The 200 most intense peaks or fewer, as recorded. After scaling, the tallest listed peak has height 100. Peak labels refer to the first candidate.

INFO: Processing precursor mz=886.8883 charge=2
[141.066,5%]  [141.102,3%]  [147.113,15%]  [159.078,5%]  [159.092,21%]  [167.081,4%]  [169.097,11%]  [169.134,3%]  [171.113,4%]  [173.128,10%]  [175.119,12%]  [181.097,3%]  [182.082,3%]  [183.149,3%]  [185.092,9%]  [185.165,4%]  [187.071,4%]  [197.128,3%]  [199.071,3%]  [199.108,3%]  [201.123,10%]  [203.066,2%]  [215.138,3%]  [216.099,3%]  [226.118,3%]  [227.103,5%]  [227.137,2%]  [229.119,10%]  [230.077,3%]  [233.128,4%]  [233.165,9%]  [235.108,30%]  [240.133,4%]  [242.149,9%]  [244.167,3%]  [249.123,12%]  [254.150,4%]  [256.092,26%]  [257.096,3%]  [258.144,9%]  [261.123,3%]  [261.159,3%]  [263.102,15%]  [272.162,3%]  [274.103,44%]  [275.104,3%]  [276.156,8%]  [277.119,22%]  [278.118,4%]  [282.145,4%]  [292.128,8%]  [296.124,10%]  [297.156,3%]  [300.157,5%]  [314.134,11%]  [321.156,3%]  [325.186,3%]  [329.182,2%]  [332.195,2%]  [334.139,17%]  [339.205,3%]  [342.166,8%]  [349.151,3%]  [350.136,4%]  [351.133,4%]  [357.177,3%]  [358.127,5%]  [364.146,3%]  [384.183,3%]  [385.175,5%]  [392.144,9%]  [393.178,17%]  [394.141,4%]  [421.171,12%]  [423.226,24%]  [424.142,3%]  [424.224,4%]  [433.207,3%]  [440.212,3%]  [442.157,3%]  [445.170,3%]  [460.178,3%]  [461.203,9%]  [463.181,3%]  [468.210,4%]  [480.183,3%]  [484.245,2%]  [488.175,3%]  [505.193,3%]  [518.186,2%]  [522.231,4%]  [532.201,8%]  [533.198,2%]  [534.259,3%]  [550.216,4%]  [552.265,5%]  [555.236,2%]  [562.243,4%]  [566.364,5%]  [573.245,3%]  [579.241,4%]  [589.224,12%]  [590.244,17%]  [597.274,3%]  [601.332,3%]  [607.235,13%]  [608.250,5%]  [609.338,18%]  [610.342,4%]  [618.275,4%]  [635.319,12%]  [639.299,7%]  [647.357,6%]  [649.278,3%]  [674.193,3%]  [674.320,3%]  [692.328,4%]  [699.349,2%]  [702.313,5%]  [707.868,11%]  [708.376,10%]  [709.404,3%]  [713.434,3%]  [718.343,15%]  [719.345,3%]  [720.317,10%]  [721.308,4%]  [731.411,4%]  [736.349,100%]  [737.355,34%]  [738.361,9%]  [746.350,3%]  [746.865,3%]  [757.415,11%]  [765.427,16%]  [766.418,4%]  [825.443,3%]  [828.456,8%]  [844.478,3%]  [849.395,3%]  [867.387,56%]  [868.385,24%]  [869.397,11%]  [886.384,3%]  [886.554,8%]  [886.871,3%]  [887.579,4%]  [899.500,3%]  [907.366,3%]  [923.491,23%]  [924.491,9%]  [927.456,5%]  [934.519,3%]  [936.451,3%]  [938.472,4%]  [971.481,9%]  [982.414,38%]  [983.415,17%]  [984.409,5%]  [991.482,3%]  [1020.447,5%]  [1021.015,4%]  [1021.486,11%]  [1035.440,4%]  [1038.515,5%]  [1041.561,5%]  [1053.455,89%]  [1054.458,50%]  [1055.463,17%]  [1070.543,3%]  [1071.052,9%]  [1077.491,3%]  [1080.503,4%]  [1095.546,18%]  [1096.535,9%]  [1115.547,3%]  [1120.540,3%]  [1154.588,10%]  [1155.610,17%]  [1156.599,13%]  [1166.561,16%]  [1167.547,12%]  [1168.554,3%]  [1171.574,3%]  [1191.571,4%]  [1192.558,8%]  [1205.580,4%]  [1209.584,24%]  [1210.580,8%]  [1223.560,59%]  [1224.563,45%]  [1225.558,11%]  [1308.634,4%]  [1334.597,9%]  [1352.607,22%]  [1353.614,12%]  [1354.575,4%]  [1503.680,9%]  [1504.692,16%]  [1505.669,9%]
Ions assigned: y1 +K = 147.113, y2 +E = 276.156, y3 +F = 423.226, y4 +E = 552.265, y5 +S = 639.299, y6 +P = 736.349, y7 +M = 867.387, y8 +D = 982.414, y9 +A = 1053.455, y11 +GI = 1223.560, y12 +E = 1352.607, b2 +AS = 159.078, b3 +D = 274.103, b4 +F = 421.171, b5 +E = 550.216, b6 +G = 607.235, b7 +I = 720.317, y2-H2O = 258.144, y4-H2O = 534.259, y6-H2O = 718.343, y9-H2O = 1035.440, y12-H2O = 1334.597, b2-H2O = 141.066, b3-H2O = 256.092, b5-H2O = 532.201, b6-H2O = 589.224, b7-H2O = 702.313, a4 = 393.178, a6 = 579.241, a7 = 692.328, internal PS-H2O = 167.081, internal GI = 171.113, internal PS = 185.092, internal EG = 187.071, internal SD = 203.066, internal DF-CO = 235.108, internal GIA = 242.149, internal FE-CO = 249.123, internal DF = 263.102, internal FE = 277.119, internal EGI-H2O = 282.145, internal PSE-H2O = 296.124, internal EGI = 300.157, internal PSE = 314.134, internal FEG = 334.139, internal SDF = 350.136, internal GIAD = 357.177, internal DFE = 392.144, internal PSEF = 461.203, internal PSEFE = 590.244, b3-H2O+i = 257.096, b3+i = 275.104, y6-H2O+i = 719.345, y6+i = 737.355, y6+2i = 738.361, y7+i = 868.385, y8+i = 983.415, y9+i = 1054.458, y9+2i = 1055.463, y11+i = 1224.563, y11+2i = 1225.558, y12+i = 1353.614
Ranked matches:
- ASDFEGIADMPSEFEK | confident, 99%
Modified residues: none
Monoisotopic mass: 1771.7611 Da
Precursor mass error: +0.5 ppm
Explained intensity: 58%
Bonds covered: 14 of 15
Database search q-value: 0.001
Measured neutral mass: 1771.762 Da
Cleavage: one end was not made by the enzyme
Stretches of unproven order: A1-S2

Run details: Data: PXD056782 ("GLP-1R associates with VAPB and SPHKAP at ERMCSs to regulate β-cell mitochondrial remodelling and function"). Taxon: Rattus norvegicus. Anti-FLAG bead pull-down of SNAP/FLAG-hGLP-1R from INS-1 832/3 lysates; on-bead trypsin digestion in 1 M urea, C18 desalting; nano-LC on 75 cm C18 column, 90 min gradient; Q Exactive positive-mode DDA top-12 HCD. Sample details: material: beta cell line (insulinoma cells); extract: anti-FLAG co-immunoprecipitate, on-bead tryptic digest. Protease used: trypsin. For these measurements the instrument was Q Exactive and fragmentation was done by HCD.